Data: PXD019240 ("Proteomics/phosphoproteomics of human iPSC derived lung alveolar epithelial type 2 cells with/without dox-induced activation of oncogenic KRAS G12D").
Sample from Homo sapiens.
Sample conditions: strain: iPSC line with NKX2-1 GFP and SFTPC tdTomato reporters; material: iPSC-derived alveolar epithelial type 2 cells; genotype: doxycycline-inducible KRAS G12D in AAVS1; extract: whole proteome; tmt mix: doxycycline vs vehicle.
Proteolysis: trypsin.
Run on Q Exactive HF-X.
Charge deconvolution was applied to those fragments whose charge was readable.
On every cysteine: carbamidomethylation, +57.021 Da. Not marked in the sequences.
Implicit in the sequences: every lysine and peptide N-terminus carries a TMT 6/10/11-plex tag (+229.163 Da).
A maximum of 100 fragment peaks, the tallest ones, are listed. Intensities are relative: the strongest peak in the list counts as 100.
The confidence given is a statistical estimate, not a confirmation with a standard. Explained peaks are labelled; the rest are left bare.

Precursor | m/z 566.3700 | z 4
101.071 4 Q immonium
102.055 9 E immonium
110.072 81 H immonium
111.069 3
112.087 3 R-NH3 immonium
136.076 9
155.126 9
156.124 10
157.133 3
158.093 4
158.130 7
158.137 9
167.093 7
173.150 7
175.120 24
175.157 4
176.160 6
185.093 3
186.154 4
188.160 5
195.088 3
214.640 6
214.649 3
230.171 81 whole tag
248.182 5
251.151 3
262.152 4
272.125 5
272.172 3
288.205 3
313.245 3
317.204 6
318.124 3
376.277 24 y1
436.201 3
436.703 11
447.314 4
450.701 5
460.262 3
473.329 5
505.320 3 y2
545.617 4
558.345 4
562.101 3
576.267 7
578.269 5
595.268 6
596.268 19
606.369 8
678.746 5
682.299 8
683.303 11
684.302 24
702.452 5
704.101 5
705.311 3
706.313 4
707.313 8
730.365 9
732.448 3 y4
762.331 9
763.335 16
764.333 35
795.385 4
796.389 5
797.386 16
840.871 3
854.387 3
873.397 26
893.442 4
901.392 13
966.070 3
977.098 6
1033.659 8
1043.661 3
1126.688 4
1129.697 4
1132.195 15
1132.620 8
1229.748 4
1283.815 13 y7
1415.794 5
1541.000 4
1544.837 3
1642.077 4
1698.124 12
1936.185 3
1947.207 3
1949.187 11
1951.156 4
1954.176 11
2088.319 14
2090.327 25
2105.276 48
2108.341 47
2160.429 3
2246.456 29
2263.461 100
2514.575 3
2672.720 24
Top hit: RVHKPPKVQEK (0.90)
PTMs: only the fixed ones
Chemical formula: C92[13C]16H184N24[15N]4O23
Monoisotopic mass: 2261.4507 Da
Matched intensity: 20%
Bond coverage: 4 of 10
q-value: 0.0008
Species: Homo sapiens
Observed mass: 2261.451 Da